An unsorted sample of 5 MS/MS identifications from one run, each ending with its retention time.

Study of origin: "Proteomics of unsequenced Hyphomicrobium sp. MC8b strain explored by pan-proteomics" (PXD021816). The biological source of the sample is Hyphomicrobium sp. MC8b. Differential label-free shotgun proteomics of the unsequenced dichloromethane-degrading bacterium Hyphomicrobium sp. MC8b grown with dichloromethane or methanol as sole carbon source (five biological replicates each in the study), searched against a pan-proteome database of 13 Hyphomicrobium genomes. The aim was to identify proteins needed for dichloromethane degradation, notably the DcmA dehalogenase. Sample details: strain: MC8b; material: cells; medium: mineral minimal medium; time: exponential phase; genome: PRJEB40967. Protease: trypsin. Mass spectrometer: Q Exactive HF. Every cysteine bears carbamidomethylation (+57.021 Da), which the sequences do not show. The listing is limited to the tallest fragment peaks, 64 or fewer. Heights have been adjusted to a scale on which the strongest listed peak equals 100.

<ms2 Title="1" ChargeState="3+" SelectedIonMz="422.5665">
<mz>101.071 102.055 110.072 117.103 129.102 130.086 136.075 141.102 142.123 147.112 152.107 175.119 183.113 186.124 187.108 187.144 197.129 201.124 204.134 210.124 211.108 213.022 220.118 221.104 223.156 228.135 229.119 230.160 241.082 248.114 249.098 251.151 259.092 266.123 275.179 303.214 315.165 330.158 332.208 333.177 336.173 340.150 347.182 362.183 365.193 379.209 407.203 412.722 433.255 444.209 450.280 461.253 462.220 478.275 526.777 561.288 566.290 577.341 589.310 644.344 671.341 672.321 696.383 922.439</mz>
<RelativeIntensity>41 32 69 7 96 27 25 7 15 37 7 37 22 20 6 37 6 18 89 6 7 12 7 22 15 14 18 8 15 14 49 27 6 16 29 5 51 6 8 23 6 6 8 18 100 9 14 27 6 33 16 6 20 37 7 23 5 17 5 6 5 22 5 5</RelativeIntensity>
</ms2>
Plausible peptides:
1) VQHLVQVEEGK (high)
Peak labels: 101.071 [imm. Q], 102.055 [imm. E], 110.072 [imm. H], 129.102 [y1-H2O], 130.086 [y1-NH3], 147.112 [y1], 186.124 [y2-H2O], 187.108 [y2-NH3], 201.124 [VE-CO internal], 204.134 [y2], 210.124 [b2-H2O], 211.108 [b2-NH3], 223.156 [HL-CO internal], 228.135 [b2], 229.119 [VE internal], 241.082 [EE-H2O internal], 251.151 [HL internal], 259.092 [EE internal], 266.123 [QH internal], 315.165 [y3-H2O], 333.177 [y3], 336.173 [y6-H2O 2+], 347.182 [b3-H2O], 365.193 [b3], 379.209 [QHL internal], 444.209 [y4-H2O], 450.280 [a4], 461.253 [b4-NH3], 462.220 [y4], 478.275 [b4], 561.288 [y5], 577.341 [b5], 671.341 [y6-H2O], 672.321 [y6-NH3]
RT: 20.2 min

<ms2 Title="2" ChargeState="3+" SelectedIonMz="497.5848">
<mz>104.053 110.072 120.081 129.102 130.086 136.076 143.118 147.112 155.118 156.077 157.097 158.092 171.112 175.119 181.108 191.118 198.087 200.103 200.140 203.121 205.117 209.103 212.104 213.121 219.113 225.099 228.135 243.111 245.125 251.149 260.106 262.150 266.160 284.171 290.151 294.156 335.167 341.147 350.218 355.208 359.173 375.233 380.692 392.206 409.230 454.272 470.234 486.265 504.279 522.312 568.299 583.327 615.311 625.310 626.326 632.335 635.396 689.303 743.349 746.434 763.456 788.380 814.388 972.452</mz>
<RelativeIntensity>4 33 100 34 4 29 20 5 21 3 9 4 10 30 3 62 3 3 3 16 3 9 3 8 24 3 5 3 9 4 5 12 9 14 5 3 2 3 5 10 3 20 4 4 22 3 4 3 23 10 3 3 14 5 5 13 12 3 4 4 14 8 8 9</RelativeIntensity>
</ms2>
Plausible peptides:
1) VLHSMGYAQELSR (high)
Peak labels: 104.053 [imm. M], 110.072 [imm. H], 136.076 [imm. Y], 158.092 [y1-NH3], 175.119 [y1], 245.125 [y2-NH3], 262.150 [y2], 350.218 [b3], 375.233 [y3], 486.265 [y4-H2O], 504.279 [y4], 568.299 [b5], 615.311 [b11 2+], 625.310 [b6], 632.335 [y5], 788.380 [b7]
RT: 35.7 min

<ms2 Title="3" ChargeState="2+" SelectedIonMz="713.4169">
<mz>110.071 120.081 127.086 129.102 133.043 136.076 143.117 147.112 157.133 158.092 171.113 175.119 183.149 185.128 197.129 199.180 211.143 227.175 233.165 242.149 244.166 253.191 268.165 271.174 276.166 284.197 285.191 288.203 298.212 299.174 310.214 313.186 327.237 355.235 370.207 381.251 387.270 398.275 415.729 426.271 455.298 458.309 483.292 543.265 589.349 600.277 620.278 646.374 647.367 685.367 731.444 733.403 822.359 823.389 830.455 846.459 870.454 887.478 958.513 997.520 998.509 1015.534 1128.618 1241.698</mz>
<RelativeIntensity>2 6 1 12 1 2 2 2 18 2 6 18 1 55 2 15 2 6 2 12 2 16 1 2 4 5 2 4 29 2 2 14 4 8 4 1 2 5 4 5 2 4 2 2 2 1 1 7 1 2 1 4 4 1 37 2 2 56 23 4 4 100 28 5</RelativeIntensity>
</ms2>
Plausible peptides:
1) IAIIGAGPSGMAVLR (high)
Peak labels: 143.117 [IG-CO internal], 157.133 [a2], 158.092 [y1-NH3], 171.113 [IG internal], 175.119 [y1], 185.128 [b2], 199.180 [II-CO internal], 227.175 [II internal], 242.149 [IGA internal], 271.174 [y2-NH3], 284.197 [IIG internal], 288.203 [y2], 298.212 [b3], 299.174 [IGAG internal], 355.235 [AIIG internal], 387.270 [y3], 415.729 [y8 2+], 458.309 [y4], 589.349 [y5], 646.374 [y6], 733.403 [y7], 830.455 [y8], 870.454 [y9-NH3], 887.478 [y9], 958.513 [y10], 997.520 [y11-H2O], 998.509 [y11-NH3], 1015.534 [y11], 1128.618 [y12], 1241.698 [y13]
RT: 74.1 min

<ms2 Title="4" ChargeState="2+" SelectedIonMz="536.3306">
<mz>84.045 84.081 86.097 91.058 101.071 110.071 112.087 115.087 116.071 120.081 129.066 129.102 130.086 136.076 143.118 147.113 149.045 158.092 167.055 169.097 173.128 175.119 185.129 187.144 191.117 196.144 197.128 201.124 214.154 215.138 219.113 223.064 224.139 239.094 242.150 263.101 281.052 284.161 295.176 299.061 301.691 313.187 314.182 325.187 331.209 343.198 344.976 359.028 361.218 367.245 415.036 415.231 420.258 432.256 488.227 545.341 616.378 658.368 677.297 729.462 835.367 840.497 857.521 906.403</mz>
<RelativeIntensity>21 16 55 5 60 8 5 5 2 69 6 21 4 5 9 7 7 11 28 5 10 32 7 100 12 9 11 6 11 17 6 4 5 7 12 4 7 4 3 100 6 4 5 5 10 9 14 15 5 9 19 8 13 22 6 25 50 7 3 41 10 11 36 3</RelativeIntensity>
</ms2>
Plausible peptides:
1) TLQLALTGVR (high)
Peak labels: 84.045 [imm. Q-NH3], 86.097 [imm. L/I], 101.071 [imm. Q], 112.087 [imm. R-NH3], 158.092 [y1-NH3], 175.119 [y1], 185.129 [LA internal], 187.144 [a2], 197.128 [b2-H2O], 214.154 [LQ-CO internal], 215.138 [b2], 242.150 [LQ internal], 313.187 [QLA internal], 314.182 [y3-NH3], 325.187 [b3-H2O], 331.209 [y3], 343.198 [b3], 415.231 [y4-NH3], 420.258 [y8-H2O 2+], 432.256 [y4], 545.341 [y5], 616.378 [y6], 729.462 [y7], 840.497 [y8-NH3], 857.521 [y8]
RT: 59.6 min

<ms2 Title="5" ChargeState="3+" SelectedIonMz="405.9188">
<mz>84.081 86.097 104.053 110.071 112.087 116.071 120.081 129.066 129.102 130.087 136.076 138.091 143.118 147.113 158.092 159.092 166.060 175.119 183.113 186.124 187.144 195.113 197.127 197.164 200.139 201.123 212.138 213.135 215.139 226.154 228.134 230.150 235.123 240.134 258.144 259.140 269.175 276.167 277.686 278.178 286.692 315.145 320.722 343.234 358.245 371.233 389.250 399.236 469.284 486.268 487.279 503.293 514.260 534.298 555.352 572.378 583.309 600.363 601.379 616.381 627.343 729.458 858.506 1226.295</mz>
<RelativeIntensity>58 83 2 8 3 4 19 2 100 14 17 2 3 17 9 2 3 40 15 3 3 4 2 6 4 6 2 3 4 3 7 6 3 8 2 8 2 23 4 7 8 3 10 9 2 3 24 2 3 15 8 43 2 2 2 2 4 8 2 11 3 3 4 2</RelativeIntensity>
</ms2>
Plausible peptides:
1) TKKEILNLTR (high)
Peak labels: 84.081 [imm. K-NH3], 86.097 [imm. L/I], 112.087 [imm. R-NH3], 158.092 [y1-NH3], 175.119 [y1], 186.124 [y3-H2O 2+], 187.144 [LT-CO internal], 197.127 [LT-H2O internal], 200.139 [LN-CO internal], 212.138 [b2-H2O], 215.139 [LT internal], 228.134 [LN internal], 230.150 [b2], 240.134 [KE-H2O internal], 258.144 [KE internal], 259.140 [y2-NH3], 276.167 [y2], 358.245 [b3], 389.250 [y3], 469.284 [b4-H2O], 486.268 [y4-NH3], 503.293 [y4], 572.378 [a5], 600.363 [b5], 616.381 [y5], 729.458 [y6], 858.506 [y7]
RT: 20.0 min